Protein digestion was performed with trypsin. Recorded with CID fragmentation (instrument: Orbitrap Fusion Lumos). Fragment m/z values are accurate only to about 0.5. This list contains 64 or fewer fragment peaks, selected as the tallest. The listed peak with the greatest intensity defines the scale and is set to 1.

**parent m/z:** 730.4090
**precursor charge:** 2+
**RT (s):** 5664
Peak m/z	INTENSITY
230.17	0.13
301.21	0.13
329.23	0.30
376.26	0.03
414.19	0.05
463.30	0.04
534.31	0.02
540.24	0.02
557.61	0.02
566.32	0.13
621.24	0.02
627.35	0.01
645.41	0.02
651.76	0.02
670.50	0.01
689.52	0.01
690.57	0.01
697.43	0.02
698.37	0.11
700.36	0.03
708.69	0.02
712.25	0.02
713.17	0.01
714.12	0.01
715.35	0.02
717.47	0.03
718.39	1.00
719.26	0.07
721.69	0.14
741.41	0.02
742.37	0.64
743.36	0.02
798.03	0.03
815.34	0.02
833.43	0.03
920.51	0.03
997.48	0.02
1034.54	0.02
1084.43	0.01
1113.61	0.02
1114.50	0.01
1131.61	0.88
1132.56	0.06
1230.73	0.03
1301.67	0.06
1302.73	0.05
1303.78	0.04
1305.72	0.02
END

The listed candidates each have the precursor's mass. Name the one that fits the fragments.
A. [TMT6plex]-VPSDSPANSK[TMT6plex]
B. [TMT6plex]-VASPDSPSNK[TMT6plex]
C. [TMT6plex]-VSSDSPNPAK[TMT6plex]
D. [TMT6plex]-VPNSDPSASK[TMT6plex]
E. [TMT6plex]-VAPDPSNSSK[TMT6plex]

D, i.e. [TMT6plex]-VPNSDPSASK[TMT6plex]. The counts of b and y ions that match are 9 for A, 5 for B, 5 for C, 16 for D and 7 for E.

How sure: very high
Fragment assignments:
a(1) 301.21
b(1) 329.23
y(1) 376.26
y(2) 463.30
y(3) 534.31
b(3) 540.24
y(9)²⁺ 566.32
b(4) 627.35
y(5)-H2O 700.36
y(5) 718.39
y(5) iso1 719.26
parent-H2O²⁺ 721.69
b(5) 742.37
b(5) iso1 743.36
y(6) 833.43
y(7) 920.51
b(8) 997.48
y(9)-H2O 1113.61
y(9) 1131.61
y(9) iso1 1132.56